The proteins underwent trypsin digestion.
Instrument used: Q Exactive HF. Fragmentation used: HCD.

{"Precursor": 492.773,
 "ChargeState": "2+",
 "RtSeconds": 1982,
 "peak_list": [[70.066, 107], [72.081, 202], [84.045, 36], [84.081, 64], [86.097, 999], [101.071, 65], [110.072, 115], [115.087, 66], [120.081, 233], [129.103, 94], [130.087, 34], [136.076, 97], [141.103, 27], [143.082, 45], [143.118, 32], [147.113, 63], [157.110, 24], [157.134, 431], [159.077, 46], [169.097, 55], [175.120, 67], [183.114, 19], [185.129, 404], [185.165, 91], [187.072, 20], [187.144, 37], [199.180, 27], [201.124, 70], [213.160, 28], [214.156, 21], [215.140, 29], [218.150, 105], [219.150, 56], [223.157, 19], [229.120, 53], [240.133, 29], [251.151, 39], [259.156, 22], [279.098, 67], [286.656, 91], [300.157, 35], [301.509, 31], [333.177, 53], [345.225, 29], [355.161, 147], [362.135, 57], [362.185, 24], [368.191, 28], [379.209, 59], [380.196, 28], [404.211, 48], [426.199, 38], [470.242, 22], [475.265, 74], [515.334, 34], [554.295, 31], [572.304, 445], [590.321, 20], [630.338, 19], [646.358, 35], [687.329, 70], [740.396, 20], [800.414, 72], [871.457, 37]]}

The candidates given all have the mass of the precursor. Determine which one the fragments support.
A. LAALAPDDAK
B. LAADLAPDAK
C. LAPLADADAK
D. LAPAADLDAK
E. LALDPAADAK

The answer is LALDPAADAK, option E. b and y ions matched to peaks: 6 for A, 6 for B, 7 for C, 6 for D and 10 for E.

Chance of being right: 0.99
Assignments: {"imm L/I": 86.097, "y6": 572.304, "a2": 157.134, "b2": 185.129, "internal-DPAA": 355.161, "imm P": 70.066, "y2": 218.150, "y1-18": 129.103, "y6^2": 286.656, "y8": 800.414, "y7": 687.329, "y2-17": 201.124, "internal-AA-28": 115.087, "imm K-17": 84.081, "y1": 147.113, "internal-PA": 169.097, "internal-LD": 229.120, "y3": 333.177, "y4": 404.211, "internal-AD-28": 159.077, "internal-AA": 143.082, "internal-PAADA": 426.199, "y9": 871.457, "internal-ALD": 300.157, "y1-17": 130.087, "y6-18": 554.295, "internal-PAA": 240.133, "internal-PA-28": 141.103, "internal-AD": 187.072}